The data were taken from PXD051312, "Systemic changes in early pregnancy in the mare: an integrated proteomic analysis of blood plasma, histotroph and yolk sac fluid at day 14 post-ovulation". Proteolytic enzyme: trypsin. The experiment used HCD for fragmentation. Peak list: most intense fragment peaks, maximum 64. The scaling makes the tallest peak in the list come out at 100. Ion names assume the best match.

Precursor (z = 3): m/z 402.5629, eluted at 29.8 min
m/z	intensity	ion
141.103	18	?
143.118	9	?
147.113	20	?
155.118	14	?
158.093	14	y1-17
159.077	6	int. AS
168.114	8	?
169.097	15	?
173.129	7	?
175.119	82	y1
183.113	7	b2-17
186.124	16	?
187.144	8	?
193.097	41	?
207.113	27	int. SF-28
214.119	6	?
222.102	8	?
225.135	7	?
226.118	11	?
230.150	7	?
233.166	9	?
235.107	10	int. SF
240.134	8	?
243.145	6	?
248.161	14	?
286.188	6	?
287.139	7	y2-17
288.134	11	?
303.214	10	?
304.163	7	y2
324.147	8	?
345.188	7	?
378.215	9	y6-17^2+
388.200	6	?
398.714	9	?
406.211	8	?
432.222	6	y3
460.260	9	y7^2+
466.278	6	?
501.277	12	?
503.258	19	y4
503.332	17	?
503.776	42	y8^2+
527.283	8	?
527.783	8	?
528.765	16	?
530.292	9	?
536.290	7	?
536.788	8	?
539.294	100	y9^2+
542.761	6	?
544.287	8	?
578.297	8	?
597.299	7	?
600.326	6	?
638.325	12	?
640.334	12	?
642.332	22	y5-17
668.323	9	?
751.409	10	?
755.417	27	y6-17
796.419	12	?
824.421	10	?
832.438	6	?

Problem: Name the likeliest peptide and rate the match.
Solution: KASFLRAQER (prob. 0.99)

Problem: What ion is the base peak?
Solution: m/z 539.294, ion y9^2+, the last 9 residues (ASFLRAQER), charge 2+.

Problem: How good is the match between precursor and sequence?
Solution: Calculation gives m/z 402.5632, hence an error of -0.6 ppm.

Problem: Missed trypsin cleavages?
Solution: 2, namely after K1 and R6.